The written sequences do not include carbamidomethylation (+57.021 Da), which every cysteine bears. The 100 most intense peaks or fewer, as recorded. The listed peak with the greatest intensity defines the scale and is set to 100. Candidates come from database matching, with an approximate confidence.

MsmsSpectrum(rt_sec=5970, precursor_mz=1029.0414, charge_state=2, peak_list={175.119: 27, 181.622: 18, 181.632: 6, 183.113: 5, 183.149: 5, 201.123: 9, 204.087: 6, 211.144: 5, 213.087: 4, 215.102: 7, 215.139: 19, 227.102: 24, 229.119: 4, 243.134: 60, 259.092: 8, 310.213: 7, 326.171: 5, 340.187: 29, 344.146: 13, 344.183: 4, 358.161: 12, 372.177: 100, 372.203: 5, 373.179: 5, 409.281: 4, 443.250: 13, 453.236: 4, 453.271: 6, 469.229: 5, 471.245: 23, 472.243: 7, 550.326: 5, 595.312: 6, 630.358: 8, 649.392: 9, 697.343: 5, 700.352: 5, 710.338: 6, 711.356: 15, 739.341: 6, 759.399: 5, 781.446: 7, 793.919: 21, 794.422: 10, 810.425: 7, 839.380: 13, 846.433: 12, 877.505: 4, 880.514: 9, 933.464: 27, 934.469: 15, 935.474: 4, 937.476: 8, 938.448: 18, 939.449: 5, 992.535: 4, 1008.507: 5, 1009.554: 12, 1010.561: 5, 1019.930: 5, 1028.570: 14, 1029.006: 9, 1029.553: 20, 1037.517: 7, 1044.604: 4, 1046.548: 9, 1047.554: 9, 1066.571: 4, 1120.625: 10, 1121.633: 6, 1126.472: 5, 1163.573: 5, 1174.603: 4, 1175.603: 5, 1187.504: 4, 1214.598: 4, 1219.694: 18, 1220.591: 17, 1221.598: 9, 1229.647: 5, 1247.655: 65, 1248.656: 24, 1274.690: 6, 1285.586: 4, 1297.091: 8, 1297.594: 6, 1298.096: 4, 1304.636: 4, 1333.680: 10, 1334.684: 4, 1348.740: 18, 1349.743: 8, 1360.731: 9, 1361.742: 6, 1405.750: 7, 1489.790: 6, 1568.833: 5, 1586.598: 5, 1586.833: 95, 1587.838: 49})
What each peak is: y5 595.312, y6 710.338, y7 839.380, y8 938.448, y9 1037.517, y11 1247.655, y12 1360.731, y13 1489.790, y14 1586.833, y14(2+) 793.919, b2 243.134, b3 372.177, b4 471.245, b6 697.343, b7 810.425, y11-H2O 1229.647, y14-H2O 1568.833, b4-H2O 453.236, a2 215.139, a3 344.183, a4 443.250, LP-CO internal 183.149, EV-CO internal 201.123, LP internal 211.144, PE internal 227.102, EV internal 229.119, EE internal 259.092, PLV internal 310.213, EVP internal 326.171, PEL internal 340.187, VED internal 344.146, EEV internal 358.161, PLVV internal 409.281, ELPL internal 453.271, VEDK internal 472.243, PELPL internal 550.326, PELPLV internal 649.392, b3 M+1 373.179, y14(2+) M+1 794.422, y8 M+1 939.449, y11 M+1 1248.656, y12 M+1 1361.742, y14 M+1 1587.838
Top hit: IEEVPELPLVVEDKVEGY, 99%
Formula: C94H149N19O32
Error: +3.2 ppm
Bond coverage: 11 of 17
Measured neutral mass: 2056.068 Da
Order taken from the database: I1-E2, P8-L9, K14-Y18

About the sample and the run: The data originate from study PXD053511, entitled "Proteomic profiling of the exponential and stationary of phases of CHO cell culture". The sample was sourced from Cricetulus griseus. Proteins were proteolysed with trypsin. Note that the data were acquired on Orbitrap Eclipse with HCD fragmentation.